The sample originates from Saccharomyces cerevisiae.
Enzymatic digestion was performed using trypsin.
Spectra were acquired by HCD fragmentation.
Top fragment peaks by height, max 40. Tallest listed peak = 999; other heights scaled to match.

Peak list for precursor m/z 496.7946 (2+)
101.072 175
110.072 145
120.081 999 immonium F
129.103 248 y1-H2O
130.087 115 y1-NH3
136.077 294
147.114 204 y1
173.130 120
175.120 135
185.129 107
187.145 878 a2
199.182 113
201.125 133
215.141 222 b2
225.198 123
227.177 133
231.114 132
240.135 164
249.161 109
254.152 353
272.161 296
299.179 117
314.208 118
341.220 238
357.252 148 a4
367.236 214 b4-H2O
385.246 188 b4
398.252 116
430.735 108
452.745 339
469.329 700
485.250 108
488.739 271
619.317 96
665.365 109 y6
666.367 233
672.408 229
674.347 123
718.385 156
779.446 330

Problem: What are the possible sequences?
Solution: TLLGLNSFK (confidence 0.95)

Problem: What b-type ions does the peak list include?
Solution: b2 and b4.